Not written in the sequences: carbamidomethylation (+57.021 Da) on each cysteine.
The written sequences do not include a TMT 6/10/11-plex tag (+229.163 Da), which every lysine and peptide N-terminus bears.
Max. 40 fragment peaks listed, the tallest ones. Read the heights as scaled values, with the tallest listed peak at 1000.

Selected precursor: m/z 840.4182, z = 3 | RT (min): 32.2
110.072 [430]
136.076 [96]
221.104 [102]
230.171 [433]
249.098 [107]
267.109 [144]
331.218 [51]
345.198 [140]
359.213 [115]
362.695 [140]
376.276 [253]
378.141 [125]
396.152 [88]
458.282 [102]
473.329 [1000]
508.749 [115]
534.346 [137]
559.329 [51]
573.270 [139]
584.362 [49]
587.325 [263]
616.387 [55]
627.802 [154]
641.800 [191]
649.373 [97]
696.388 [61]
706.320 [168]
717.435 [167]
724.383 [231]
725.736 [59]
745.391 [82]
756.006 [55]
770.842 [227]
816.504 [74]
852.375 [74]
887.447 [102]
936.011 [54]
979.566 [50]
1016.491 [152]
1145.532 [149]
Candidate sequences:
#1 EVEHYEEHEEYVTE(me)PK, probability 90%
Modified residues: methylation on E14 | Intensity explained: 85% | Bonds covered: 15 of 15 | Neutral mass: 2518.233 Da
Fragment assignments:
110.072 imm. H
136.076 imm. Y
230.171 whole tag
249.098 int(EH-H2O)
267.109 int(EH)
331.218 a1
359.213 b1
362.695 b4++
376.276 y1
378.141 int(EEH-H2O)
396.152 int(EEH)
458.282 b2
473.329 y2
508.749 b6++
559.329 a3
573.270 b7++
587.325 b3
616.387 y3
641.800 b8++
696.388 a4
706.320 b9++
717.435 y4
724.383 b4
770.842 b10++
816.504 y5
852.375 b11++
887.447 b5
979.566 y6
1016.491 b6
1145.532 b7

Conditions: Source organism: Mus musculus. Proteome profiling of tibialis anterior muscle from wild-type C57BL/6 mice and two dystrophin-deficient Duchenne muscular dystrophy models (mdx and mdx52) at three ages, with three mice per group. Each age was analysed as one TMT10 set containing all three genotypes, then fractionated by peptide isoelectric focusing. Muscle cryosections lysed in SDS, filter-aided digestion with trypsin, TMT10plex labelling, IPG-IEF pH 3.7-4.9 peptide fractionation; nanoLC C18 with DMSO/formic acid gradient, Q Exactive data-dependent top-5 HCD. Experimental condition: strain: C57BL/6 background; material: tibialis anterior muscle; health: mixed: healthy and Duchenne muscular dystrophy models; time: 16 weeks of age; multiplexed genotypes: wild type, mdx, mdx52 (3 mice each); fraction: IEF fraction 43. enzyme=trypsin. The spectra come from Q Exactive, and fragmentation was by HCD.